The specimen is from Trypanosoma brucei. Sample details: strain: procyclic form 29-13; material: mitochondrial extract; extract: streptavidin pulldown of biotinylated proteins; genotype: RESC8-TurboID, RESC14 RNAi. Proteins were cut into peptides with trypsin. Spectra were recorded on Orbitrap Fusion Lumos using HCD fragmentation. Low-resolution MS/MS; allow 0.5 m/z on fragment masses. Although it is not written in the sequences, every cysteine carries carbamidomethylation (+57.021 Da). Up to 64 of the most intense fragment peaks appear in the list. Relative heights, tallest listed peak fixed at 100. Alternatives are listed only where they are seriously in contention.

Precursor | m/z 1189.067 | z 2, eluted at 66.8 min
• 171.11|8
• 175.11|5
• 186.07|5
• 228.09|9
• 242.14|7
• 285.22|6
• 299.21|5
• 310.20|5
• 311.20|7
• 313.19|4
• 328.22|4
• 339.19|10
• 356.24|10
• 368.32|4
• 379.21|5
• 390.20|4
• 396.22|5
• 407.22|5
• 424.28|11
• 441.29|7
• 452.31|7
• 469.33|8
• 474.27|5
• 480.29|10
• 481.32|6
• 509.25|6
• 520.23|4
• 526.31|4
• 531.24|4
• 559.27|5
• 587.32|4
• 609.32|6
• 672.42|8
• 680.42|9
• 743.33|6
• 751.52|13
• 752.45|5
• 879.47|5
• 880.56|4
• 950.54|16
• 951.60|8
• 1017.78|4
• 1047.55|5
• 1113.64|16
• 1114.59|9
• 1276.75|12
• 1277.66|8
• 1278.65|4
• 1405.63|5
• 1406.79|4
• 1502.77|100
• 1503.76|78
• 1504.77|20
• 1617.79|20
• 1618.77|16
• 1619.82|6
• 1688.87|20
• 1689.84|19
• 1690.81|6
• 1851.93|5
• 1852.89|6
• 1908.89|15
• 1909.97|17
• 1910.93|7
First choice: GLANLGYADPEYYAQAAETGFR
Probability: 99%
Modifications: none; Molecular formula: C107H153N27O35; Share of listed intensity explained: 77%; Protein match: RNA-editing substrate-binding complex 8 protein HEAT repeats domain-containing protein (Tb10.6k15.0150, Q389W4); Taxon: Trypanosoma brucei
Interpreted peaks:
y1 175.11
y3 379.21
y4 480.29
y5 609.32
y6 680.42
y7 751.52
y8 879.47
y9 950.54
y10 1113.64
y11 1276.75
y12 1405.63
y13 1502.77
y14 1617.79
y15 1688.87
y16 1851.93
y17 1908.89
b2 171.11
b3 242.14
b4 356.24
b5 469.33
b6 526.31
b4-NH3 339.19
b5-NH3 452.31
b6-NH3 509.25
b7-NH3 672.42
a4 328.22
a5 441.29
y7 isotope 752.45
y9 isotope 951.60
y10 isotope 1114.59
y11 isotope 1277.66
y12 isotope 1406.79
y13 isotope 1503.76
y14 isotope 1618.77
y15 isotope 1689.84
y16 isotope 1852.89
y17 isotope 1909.97